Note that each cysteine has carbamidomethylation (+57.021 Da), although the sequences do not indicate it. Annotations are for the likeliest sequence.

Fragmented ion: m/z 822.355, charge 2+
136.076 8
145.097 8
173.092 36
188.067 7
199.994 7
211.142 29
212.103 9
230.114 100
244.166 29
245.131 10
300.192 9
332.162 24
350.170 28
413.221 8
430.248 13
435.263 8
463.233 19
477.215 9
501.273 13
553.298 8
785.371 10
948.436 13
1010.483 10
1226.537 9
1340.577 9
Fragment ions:
244.166 y2
430.248 y3
785.371 y6
948.436 y7
1226.537 y9
1340.577 y10
173.092 b2
413.221 y3-17
145.097 a2
136.076 Imm-Y
Top candidate: TAMNDYYMSHWPK
Assignment confidence: 0.99
Molecular formula: C74H102N18O21S2 | Calculated mass: 1642.6908 Da | Share of listed intensity explained: 33% | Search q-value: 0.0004 | Protein match: BacA, bacteroid development protein (bacA, F8WJV1) | Position in protein: 172-184 | Species: Brucella abortus

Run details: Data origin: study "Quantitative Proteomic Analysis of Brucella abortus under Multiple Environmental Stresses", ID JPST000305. organism=Brucella abortus. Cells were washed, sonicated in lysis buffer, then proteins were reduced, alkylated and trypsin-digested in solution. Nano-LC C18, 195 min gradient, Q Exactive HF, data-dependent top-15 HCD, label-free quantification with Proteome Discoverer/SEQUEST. Recorded for this sample: strain: 104-M; material: cells. The proteins had been digested by trypsin.